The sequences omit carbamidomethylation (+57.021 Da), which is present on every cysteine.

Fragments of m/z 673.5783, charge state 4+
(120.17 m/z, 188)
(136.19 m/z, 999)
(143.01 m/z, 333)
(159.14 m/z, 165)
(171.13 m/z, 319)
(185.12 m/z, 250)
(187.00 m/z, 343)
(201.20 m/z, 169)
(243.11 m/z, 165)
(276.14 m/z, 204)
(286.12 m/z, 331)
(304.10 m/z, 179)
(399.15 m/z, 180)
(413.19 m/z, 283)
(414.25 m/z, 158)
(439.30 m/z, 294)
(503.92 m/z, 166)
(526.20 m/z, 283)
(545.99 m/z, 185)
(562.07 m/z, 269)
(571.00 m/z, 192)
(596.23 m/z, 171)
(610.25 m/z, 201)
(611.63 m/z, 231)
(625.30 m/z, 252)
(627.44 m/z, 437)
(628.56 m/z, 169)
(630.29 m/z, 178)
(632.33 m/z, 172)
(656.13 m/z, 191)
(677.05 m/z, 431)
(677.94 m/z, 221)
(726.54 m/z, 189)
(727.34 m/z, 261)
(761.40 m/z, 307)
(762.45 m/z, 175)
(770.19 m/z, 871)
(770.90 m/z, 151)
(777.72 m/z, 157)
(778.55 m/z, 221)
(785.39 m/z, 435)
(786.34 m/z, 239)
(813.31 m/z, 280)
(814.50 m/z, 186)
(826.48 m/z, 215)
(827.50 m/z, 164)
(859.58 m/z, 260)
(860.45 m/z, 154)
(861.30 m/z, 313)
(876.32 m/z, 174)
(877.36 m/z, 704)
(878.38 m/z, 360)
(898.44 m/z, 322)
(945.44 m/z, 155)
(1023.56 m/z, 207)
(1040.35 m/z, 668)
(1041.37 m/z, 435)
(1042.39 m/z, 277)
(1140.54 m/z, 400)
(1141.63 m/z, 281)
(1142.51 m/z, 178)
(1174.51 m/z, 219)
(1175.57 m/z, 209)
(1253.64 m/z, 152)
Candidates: unidentified
Neutral mass: 2690.284 Da

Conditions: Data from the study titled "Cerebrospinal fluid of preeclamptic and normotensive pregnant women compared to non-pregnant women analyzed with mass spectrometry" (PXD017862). The sample material stems from Homo sapiens. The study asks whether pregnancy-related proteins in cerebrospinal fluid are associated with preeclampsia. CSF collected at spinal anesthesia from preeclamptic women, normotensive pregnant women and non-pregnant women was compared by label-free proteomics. Sample conditions: material: cerebrospinal fluid; clinical group: non-pregnant. Digestion enzyme: trypsin. The measurements used Orbitrap Fusion Lumos as the mass spectrometer and HCD for fragmentation. The fragment scans are low resolution (about ±0.5 m/z).